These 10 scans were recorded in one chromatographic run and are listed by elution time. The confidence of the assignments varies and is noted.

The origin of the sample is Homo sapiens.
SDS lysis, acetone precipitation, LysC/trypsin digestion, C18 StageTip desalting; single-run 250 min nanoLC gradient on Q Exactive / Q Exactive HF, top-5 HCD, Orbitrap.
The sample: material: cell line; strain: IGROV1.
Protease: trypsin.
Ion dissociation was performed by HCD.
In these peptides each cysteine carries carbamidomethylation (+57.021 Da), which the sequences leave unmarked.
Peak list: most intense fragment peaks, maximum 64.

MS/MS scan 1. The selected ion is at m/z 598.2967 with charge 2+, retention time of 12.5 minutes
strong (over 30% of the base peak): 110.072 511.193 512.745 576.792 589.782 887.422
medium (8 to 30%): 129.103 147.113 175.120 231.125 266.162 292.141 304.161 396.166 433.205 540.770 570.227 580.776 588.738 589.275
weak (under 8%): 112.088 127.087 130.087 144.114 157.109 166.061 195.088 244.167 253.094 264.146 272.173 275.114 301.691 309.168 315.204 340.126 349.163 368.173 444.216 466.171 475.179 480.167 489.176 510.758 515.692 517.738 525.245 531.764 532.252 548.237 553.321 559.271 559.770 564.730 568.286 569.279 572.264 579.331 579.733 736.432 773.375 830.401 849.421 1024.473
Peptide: [Carbamyl]-KHGGPKDEER
Match probability: 98%
Precursor error: +3.9 ppm
Order taken from the database: P5-K6
Fragment ions: 589.782 (p-NH3++); 512.745 (y9++); 887.422 (y8); 110.072 (H immonium); 292.141 (b2-NH3); 175.120 (y1); 304.161 (y2); 433.205 (y3); 444.216 (y8++); 830.401 (y7); 309.168 (b2); 112.088 (R-NH3 immonium); 773.375 (y6); 144.114 (a1); 1024.473 (y9); 195.088 (int HG); 548.237 (y4); 157.109 (y1-H2O); 349.163 (b3-NH3)

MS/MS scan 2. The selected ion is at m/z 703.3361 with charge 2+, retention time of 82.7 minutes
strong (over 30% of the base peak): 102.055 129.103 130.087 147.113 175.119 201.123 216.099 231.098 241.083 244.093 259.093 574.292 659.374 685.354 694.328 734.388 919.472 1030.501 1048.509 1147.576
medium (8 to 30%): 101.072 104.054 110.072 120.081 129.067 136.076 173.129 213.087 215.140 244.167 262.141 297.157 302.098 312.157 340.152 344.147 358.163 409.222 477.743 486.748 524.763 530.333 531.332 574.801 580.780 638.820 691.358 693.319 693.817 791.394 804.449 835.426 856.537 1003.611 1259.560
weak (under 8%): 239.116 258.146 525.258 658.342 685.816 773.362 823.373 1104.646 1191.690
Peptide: EEVEDLCRLDK
Match probability: 99%
Precursor error: +1.5 ppm
Order taken from the database: R8-L9
Fragment ions: 694.328 (p-H2O++); 259.093 (b2); 1048.509 (y8); 129.103 (y1-H2O); 231.098 (a2); 574.292 (y9++); 147.113 (y1); 130.087 (y1-NH3); 919.472 (y7); 1147.576 (y9); 102.055 (a1); 241.083 (b2-H2O); 1030.501 (y8-H2O); 804.449 (y6); 691.358 (y5); 340.152 (b3-H2O); 358.163 (b3); 531.332 (y4); 262.141 (y2); 1259.560 (b10); 344.147 (int VED); 638.820 (y10++); 524.763 (y8++)

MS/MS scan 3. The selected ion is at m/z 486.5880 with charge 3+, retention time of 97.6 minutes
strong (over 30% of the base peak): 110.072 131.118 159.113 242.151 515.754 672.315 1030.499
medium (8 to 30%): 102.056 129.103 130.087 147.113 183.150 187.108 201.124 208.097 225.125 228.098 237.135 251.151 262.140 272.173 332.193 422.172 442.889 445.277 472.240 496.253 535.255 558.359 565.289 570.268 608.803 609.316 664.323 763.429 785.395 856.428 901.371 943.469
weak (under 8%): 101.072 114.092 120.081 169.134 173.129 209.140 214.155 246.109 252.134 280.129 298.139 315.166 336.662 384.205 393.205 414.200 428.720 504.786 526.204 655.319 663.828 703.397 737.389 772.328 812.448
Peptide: LQSVSSAIHLCDK
Match probability: 99%
Precursor error: +5.3 ppm
Order taken from the database: L1-Q2
Fragment ions: 159.113 (int SV-CO); 1030.499 (y9); 515.754 (y9++); 672.315 (y5); 110.072 (H immonium); 242.151 (b2); 422.172 (y3); 147.113 (y1); 187.108 (int SV); 535.255 (y4); 129.103 (y1-H2O); 943.469 (y8); 225.125 (b2-NH3); 472.240 (y8++); 130.087 (y1-NH3); 228.098 (int SSA-H2O); 785.395 (y6); 856.428 (y7); 664.323 (y12-NH3++); 608.803 (y11++); 251.151 (int IH); 565.289 (y10++); 262.140 (y2); 663.828 (y12-H2O++); 428.720 (y7++); 101.072 (Q immonium); 393.205 (y6++); 315.166 (int QSV); 246.109 (int SSA); 336.662 (y5++); 214.155 (a2)

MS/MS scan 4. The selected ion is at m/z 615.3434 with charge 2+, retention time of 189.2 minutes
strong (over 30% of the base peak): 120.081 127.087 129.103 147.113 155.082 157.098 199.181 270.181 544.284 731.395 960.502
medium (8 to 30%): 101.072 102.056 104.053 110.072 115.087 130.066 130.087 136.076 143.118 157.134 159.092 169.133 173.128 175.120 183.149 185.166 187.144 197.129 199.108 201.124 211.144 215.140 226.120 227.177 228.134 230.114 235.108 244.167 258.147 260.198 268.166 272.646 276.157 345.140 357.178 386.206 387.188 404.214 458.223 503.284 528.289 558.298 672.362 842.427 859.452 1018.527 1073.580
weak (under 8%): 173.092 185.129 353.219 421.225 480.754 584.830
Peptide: [Carbamyl]-LLTQDLVQEK
Match probability: 50%
Other possibilities: [Carbamyl]-LITQDLVQEK [50%]
Fragment ions, taking the likeliest candidate: 129.103 (a1); 157.098 (b1); 960.502 (y8); 147.113 (y1); 731.395 (y6); 270.181 (b2); 859.452 (y7); 1073.580 (y9); 101.072 (Q immonium); 404.214 (y3); 130.087 (y1-NH3); 187.144 (int LT-CO); 503.284 (y4); 528.289 (y9-H2O++); 215.140 (int LT); 102.056 (E immonium); 387.188 (y3-NH3); 197.129 (int LT-H2O); 258.147 (y2-H2O); 386.206 (y3-H2O); 345.140 (int TQD); 230.114 (int TQ); 228.134 (int VQ); 842.427 (y7-NH3); 458.223 (int LTQD); 276.157 (y2); 357.178 (int QDL); 353.219 (b3-H2O); 480.754 (y8++); 421.225 (y7-H2O++)

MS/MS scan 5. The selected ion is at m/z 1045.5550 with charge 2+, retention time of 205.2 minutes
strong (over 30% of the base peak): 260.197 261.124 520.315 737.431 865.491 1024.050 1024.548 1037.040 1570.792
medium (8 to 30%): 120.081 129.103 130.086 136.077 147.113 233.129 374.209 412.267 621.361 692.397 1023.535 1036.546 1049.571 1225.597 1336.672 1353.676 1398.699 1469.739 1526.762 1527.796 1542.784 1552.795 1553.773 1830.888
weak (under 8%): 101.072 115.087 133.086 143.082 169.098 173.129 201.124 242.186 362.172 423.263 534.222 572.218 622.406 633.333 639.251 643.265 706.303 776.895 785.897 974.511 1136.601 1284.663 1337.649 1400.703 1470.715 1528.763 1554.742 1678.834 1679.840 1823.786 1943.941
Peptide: [Carbamyl]-VIRPLDQPSSFDATPYIK
Match probability: 99%
Precursor error: +5.3 ppm
Order taken from the database: I2-R3, P4-L5, P8-S9, F11-D12
Fragment ions: 520.315 (y4); 737.431 (b6); 1037.040 (p-NH3++); 1570.792 (b14); 261.124 (int PY); 260.197 (y2); 865.491 (b7); 233.129 (int PY-CO); 412.267 (b3); 147.113 (y1); 1398.699 (b12); 1036.546 (p-H2O++); 692.397 (y6); 374.209 (int PYI); 129.103 (y1-H2O); 120.081 (F immonium); 1353.676 (y12); 130.086 (y1-NH3); 1469.739 (b13); 1553.773 (b14-NH3); 1225.597 (y11); 136.077 (Y immonium); 1552.795 (b14-H2O); 1542.784 (a14); 1830.888 (b16); 621.361 (y5); 1049.571 (b9); 1136.601 (b10); 785.897 (b14++); 534.222 (int PSSFD); 115.087 (a1); 242.186 (y2-H2O); 974.511 (y17++); 143.082 (b1); 622.406 (b5); 423.263 (y3); 633.333 (b11-H2O++); 101.072 (Q immonium); 1678.834 (y15); 362.172 (int TPY); 776.895 (b14-H2O++)

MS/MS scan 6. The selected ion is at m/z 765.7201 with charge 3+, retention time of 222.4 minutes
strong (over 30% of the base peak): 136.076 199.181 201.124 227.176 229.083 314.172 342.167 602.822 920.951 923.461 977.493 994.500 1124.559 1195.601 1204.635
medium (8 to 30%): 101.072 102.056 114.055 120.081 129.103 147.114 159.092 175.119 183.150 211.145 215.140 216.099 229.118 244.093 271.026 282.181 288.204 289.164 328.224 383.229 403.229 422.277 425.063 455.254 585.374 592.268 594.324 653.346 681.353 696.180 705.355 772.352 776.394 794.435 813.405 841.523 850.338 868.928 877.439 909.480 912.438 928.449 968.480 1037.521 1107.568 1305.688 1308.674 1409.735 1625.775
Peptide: [Acetyl]-ADILSQSETLASQDLSGDFKK
Match probability: 99%
Precursor error: +4.7 ppm
Order taken from the database: S7-E8, G17-D18, F19-K20
Fragment ions: 342.167 (b3); 314.172 (a3); 920.951 (y17++); 199.181 (int IL-CO); 977.493 (y18++); 227.176 (int IL); 201.124 (int LS); 229.083 (b2); 1195.601 (y11); 1124.559 (y10); 216.099 (int SQ); 813.405 (y15++); 129.103 (y1-H2O); 120.081 (F immonium); 147.114 (y1); 229.118 (int DI); 705.355 (y13++); 1409.735 (y13); 1308.674 (y12); 101.072 (Q immonium); 455.254 (b4); 877.439 (y16++); 114.055 (b1); 909.480 (y8); 868.928 (y16-NH3++); 912.438 (y17-NH3++); 102.056 (E immonium); 1625.775 (y15); 681.353 (y6); 422.277 (y3); 1037.521 (y9); 594.324 (y5); 794.435 (y7); 968.480 (y18-H2O++); 215.140 (int TL); 244.093 (int QD)

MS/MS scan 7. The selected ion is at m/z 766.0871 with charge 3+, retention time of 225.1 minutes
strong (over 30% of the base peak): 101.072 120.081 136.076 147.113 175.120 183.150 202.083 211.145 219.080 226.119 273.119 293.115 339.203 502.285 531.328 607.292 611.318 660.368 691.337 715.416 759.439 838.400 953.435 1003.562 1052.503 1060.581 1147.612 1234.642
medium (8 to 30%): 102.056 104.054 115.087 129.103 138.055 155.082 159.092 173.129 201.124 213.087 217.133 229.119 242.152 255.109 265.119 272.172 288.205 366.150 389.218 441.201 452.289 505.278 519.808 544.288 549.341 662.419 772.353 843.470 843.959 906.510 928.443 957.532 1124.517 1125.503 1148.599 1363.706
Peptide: NSAPQLPLLQSSGPFVEGSIVR
Match probability: 99%
Precursor error: +7.5 ppm
Order taken from the database: N1-S2, P4-L6, P7-Q10, G18-V21
Fragment ions: 120.081 (F immonium); 660.368 (y6); 202.083 (b2); 1003.562 (y9); 1060.581 (y10); 1234.642 (y12); 531.328 (y5); 759.439 (y7); 339.203 (int PQL); 502.285 (y9++); 175.120 (y1); 273.119 (b3); 611.318 (b6); 1147.612 (y11); 101.072 (Q immonium); 843.470 (y16++); 102.056 (E immonium); 906.510 (y8); 452.289 (int QLPL); 549.341 (int PQLPL); 255.109 (b3-H2O)

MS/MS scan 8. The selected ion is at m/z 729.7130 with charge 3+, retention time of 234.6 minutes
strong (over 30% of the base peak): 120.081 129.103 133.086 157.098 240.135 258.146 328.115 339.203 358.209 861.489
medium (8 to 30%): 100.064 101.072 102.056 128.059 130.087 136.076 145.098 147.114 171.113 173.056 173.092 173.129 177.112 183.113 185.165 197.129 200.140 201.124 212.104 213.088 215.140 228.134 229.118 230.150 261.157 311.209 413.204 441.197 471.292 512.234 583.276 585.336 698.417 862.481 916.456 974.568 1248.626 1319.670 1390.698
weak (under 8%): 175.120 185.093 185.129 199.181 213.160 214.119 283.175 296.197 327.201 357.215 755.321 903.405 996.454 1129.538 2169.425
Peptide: [Carbamyl]-LTVPDDIAANCIYLNIPNK
Match probability: 99%
Precursor error: +5.9 ppm
Order taken from the database: P4-I7, N10-C11
Fragment ions: 240.135 (b2-H2O); 358.209 (y3); 129.103 (a1); 258.146 (b2); 328.115 (int PDD); 157.098 (b1); 339.203 (b3-H2O); 861.489 (y7); 136.076 (Y immonium); 147.114 (y1); 197.129 (int VP); 200.140 (int LN-CO); 512.234 (int PDDIA); 201.124 (int TV); 441.197 (int PDDI); 228.134 (int LN); 413.204 (int TVPD); 212.104 (int PN); 130.087 (y1-NH3); 173.129 (int TV-CO); 183.113 (int TV-H2O); 1390.698 (y12); 213.088 (int PD); 585.336 (y5); 1248.626 (y10); 471.292 (y4); 261.157 (y2); 583.276 (int PDDIAA); 974.568 (y8); 230.150 (a2); 698.417 (y6); 1319.670 (y11); 229.118 (int DI); 357.215 (b3); 185.093 (int PD-CO); 185.129 (int IA)

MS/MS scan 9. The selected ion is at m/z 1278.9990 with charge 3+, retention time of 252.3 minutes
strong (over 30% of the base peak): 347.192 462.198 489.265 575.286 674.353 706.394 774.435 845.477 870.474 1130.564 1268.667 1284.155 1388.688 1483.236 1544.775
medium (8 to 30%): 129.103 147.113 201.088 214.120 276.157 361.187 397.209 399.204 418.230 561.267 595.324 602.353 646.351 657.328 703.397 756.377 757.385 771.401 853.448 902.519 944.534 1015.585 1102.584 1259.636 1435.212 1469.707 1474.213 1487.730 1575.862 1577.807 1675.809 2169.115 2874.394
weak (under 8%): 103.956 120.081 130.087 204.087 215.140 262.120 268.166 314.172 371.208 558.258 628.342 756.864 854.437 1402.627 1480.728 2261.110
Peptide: VNFAELPVPPGFPPIPGLESTMGVEEDAVAATLAAAEK
Match probability: 99%
Precursor error: +8.2 ppm
Order taken from the database: V1-N2, A4-E5, P9-F12, P13-I15, P16-T21, E26-D27
Fragment ions: 1483.236 (y30++); 870.474 (b8); 1284.155 (y26++); 674.353 (b6); 1130.564 (y23++); 845.477 (y9); 1388.688 (y14); 1268.667 (b12); 1544.775 (y16); 347.192 (y3); 774.435 (y8); 462.198 (int NFAE); 489.265 (y5); 418.230 (y4); 703.397 (y7); 595.324 (int PVPPGF); 399.204 (int PPGF); 561.267 (b5); 853.448 (b8-NH3); 771.401 (b7); 944.534 (y10); 397.209 (int PGLE); 214.120 (b2); 602.353 (y6); 276.157 (y2); 1259.636 (y13); 1675.809 (y17); 2874.394 (b28-NH3); 1015.585 (y11); 361.187 (b3); 129.103 (y1-H2O); 657.328 (b6-NH3); 147.113 (y1); 1575.862 (b15); 1474.213 (y30-H2O++); 1487.730 (y15); 201.088 (int AE); 130.087 (y1-NH3); 314.172 (int AEL); 268.166 (int IPG); 120.081 (F immonium); 215.140 (int TL); 262.120 (int NF)

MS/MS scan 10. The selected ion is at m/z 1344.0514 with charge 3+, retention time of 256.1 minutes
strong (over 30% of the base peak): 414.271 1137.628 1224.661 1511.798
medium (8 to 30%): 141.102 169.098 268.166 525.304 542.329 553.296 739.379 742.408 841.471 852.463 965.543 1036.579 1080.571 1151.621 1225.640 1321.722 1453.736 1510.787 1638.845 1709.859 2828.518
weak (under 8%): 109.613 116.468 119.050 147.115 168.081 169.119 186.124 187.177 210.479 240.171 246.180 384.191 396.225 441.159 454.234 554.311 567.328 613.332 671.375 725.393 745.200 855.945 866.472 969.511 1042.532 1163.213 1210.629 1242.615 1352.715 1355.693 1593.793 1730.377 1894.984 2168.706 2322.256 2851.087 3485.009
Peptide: GEVPAVWLLDAGIITQETLEALAQGTQSPAQVAEQPAVK picked at isotope +1
Match probability: 85%
Other possibilities: GEVPAVWLLDAGIITQ[Deamidated]ETLEALAQGTQSPAQVAEQPAVK [5%]
Order taken from the database: G1-A5, G12-I13, I14-L22, G25-T26, P29-Q31, P36-A37
Fragment ions, taking the likeliest candidate: 414.271 (y4); 1137.628 (y11); 1224.661 (y12); 1511.798 (y15 iso1); 1510.787 (y15); 742.408 (y7); 553.296 (b6); 1638.845 (y16); 852.463 (b8); 169.098 (int PA); 268.166 (int VPA); 739.379 (b7); 1709.859 (y17); 965.543 (b9); 525.304 (y5-NH3); 1151.621 (b11); 542.329 (y5); 1321.722 (b13); 841.471 (y8); 1080.571 (b10); 141.102 (int PA-CO); 1352.715 (y13); 246.180 (y2); 567.328 (int PAVWL); 671.375 (y6); 454.234 (b5); 1730.377 (y33-NH3++); 725.393 (y7-NH3); 147.115 (y1); 396.225 (int PAQV)